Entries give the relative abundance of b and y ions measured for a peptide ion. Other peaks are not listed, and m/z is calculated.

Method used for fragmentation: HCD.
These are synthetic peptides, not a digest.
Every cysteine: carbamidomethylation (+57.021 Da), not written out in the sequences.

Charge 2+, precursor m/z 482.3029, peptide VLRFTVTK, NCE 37
147.113	837	y1
213.160	87	b2
248.160	676	y2
309.192	65	b5++
347.229	42	y3
358.726	6	b6++
369.261	316	b3
409.250	44	b7++
432.769	31	y7++
448.277	20	y4
516.329	91	b4
595.345	50	y5
617.377	999	b5
716.445	739	b6
751.446	96	y6
817.493	180	b7
864.530	100	y7

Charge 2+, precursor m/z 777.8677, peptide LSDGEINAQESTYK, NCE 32
147.113	124	y1
201.123	267	b2
310.176	198	y2
316.150	96	b3
373.172	74	b4
411.224	183	y3
413.701	4	y7++
470.722	3	y8++
498.256	443	y4
502.214	336	b5
527.264	18	y9++
615.298	52	b6
627.298	331	y5
721.326	9	y13++
729.341	23	b7
755.357	316	y6
800.378	22	b8
826.394	445	y7
928.437	7	b9
940.437	999	y8
1053.521	592	y9
1057.480	6	b10
1182.564	88	y10
1239.585	192	y11
1354.612	208	y12
1441.644	128	y13

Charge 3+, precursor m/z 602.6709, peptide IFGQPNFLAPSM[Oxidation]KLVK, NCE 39
147.113	414	y1
246.181	137	y2
261.160	624	b2
318.181	120	b3
359.265	122	y3
409.744	213	y7++
445.262	62	y8++
446.240	224	b4
487.360	127	y4
543.293	177	b5
634.396	51	y5
657.336	176	b6
680.886	100	y12++
721.428	129	y6
804.404	180	b7
818.480	999	y7
889.518	594	y8
1002.602	224	y9
1149.670	115	y10
1360.766	82	y12

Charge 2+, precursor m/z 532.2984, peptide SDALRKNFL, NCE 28
132.102	54	y1
203.066	280	b2
274.103	185	b3
279.170	252	y2
393.213	213	y3
393.217	213	b7++
431.269	999	y7++
466.751	545	b8++
488.782	144	y8++
521.308	37	y4
543.289	84	b5
671.383	194	b6
677.409	124	y5
785.426	274	b7
790.493	127	y6
861.531	181	y7
976.557	30	y8